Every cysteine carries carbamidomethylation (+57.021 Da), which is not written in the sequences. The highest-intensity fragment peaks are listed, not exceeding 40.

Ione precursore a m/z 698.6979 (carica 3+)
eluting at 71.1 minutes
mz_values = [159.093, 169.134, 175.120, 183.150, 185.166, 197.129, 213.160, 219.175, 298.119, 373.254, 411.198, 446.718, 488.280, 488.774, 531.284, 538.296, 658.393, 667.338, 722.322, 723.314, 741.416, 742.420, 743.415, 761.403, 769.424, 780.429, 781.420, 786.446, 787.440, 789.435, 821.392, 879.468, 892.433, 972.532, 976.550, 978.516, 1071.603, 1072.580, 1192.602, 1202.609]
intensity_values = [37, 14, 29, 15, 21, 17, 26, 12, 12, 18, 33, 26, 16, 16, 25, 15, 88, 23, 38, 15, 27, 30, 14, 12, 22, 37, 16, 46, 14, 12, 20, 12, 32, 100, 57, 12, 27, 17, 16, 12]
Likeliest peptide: YM[+15.9949]ASGPVVAMVWQGLDVVR
Estimated probability: 0.99
Mods: oxidation on M2
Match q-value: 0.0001
Annotation: 175.120 y1 | 373.254 y3 | 488.280 y4 | 658.393 y6 | 786.446 y7 | 972.532 y8 | 1071.603 y9 | 722.322 b7 | 821.392 b8 | 892.433 b9 | 769.424 y7-NH3 | 169.134 int PV-CO | 197.129 int PV | 159.093 immonium W

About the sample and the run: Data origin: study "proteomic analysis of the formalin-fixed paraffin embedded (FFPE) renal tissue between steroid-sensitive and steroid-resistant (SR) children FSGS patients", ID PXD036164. Species of origin: Homo sapiens. Pediatric focal segmental glomerulosclerosis patients were compared by steroid response to find proteins and pathways linked to steroid resistance. Formalin-fixed paraffin-embedded renal biopsies from steroid-sensitive and steroid-resistant patients were profiled by label-free LC-MS/MS proteomics. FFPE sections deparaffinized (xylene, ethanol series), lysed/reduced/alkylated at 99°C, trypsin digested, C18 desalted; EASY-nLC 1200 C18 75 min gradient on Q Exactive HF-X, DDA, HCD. Proteins were digested with trypsin. Fragmentation type: HCD.